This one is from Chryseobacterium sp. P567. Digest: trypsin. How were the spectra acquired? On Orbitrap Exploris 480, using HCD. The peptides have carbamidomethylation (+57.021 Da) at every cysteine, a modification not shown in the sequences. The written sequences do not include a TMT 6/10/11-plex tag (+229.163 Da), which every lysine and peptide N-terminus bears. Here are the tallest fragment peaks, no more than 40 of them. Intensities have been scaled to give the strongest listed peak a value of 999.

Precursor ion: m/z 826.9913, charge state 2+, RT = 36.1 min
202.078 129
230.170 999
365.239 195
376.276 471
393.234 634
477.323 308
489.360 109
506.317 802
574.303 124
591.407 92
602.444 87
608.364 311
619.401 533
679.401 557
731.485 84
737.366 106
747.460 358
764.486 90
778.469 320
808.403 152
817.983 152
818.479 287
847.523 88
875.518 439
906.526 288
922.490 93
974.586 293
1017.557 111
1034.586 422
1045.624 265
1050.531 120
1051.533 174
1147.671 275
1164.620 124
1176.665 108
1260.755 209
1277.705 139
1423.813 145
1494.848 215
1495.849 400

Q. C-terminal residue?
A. Lysine, symbol K.

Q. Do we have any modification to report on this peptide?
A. No modifications to list.

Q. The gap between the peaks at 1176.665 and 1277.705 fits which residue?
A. The gap equals 101.040 and corresponds to threonine (T), which has a residue mass of 101.048.

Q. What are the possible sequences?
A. YLIQQVAMTK, 0.99

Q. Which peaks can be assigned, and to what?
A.
376.28: y1
477.32: y2
608.36: y3
679.40: y4
778.47: y5
906.53: y6
1034.59: y7
1147.67: y8
1260.76: y9
393.23: b1
506.32: b2
619.40: b3
747.46: b4
875.52: b5
974.59: b6
1045.62: b7
1176.67: b8
1277.71: b9
1017.56: y7-NH3
365.24: a1
591.41: a3
847.52: a5
817.98: parent-H2O^2+
818.48: parent-NH3^2+
230.17: tag ion

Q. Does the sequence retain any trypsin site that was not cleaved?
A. Zero.

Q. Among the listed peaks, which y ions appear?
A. y1, y2, y3, y4, y5, y6, y7, y8 and y9.

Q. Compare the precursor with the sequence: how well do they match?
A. From the calculated m/z, 826.9941, an error of -3.4 ppm follows.

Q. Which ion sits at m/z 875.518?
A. m/z 875.518 represents b5, namely the first 5 residues (YLIQQ), charge 1+.